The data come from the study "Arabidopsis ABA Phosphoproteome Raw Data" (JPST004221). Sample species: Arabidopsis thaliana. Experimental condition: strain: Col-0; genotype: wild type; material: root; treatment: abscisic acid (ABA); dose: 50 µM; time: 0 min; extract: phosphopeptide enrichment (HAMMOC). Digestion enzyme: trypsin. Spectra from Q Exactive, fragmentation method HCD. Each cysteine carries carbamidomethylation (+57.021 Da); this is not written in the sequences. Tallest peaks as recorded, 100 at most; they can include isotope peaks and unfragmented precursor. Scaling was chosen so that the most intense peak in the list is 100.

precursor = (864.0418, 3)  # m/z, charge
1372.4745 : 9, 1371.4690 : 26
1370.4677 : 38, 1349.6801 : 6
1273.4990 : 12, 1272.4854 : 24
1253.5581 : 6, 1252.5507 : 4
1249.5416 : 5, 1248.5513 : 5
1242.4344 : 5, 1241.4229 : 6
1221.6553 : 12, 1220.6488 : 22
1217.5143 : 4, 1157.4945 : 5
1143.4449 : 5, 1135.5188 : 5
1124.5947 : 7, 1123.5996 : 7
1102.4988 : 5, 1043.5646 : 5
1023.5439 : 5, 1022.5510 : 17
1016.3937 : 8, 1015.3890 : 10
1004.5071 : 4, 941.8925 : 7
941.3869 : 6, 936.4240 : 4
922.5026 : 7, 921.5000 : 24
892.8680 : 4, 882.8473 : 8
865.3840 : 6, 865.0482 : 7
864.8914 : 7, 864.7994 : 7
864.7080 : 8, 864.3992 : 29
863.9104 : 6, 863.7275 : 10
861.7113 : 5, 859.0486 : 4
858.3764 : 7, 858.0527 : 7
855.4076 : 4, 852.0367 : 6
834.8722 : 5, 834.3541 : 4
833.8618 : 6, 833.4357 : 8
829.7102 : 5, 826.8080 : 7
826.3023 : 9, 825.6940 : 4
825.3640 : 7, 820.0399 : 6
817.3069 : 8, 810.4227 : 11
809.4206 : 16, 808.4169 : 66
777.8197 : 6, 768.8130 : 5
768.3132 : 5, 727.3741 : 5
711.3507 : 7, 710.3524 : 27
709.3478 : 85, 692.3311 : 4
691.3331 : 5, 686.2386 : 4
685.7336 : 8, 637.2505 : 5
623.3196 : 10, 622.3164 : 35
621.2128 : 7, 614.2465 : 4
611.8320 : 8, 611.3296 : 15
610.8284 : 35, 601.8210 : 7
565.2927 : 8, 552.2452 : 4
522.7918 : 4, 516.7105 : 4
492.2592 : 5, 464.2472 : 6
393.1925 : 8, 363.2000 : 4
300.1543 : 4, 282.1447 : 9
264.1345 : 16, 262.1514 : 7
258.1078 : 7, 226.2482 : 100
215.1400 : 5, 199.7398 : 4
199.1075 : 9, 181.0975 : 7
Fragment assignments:
ion	m/z
y2 +SR	262.1514
y3 +T	363.2000
y4 +T	464.2472
y5 +T	565.2927
y6 +G	622.3164
y7 +S	709.3478
y8 +V	808.4169
y9 +L	921.5000
y10 +T	1022.5510
y11 +T	1123.5996
y12 +P	1220.6488
y12 2+	610.8284
y13 +E	1349.6801
y22 3+	825.6940
b10	1241.4229
b10 2+	621.2128
b11 +E	1370.4677
b11 2+	685.7336
b16 2+	941.3869
y7-H2O	691.3331
y12-H2O 2+	601.8210
b9-H3PO4	1015.3890
b10-H3PO4	1143.4449
b11-H3PO4	1272.4854
b14-H2O 2+	826.3023
b15-H2O 2+	882.8473
internal-PT-H2O	181.0975
internal-PT	199.1075
internal-TL	215.1400
internal-QE	258.1078
internal-PTT-H2O	282.1447
internal-PTT	300.1543
y12 2+ 13C	611.3296
y12 2+ 13C2	611.8320
y6 13C	623.3196
b11 2+ 13C	686.2386
y7-H2O 13C	692.3311
y7 13C	710.3524
y7 13C2	711.3507
y8 13C	809.4206
y8 13C2	810.4227
b14-H2O 2+ 13C	826.8080
y9 13C	922.5026
b16 2+ 13C	941.8925
b9-H3PO4 13C	1016.3937
y11 13C	1124.5947
y12 13C	1221.6553
b10 13C	1242.4344
b11-H3PO4 13C	1273.4990
b11 13C	1371.4690
b11 13C2	1372.4745
Likeliest peptide: DAES(ph)VHNS(ph)IQEPTTLVSGTTTSR
Assignment confidence: near certain
Modified residues: phosphorylation on S4 and phosphorylation on S8
Monoisotopic mass: 2589.0997 Da
Precursor mass error: +1.5 ppm
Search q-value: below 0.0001
Neutral mass: 2589.104 Da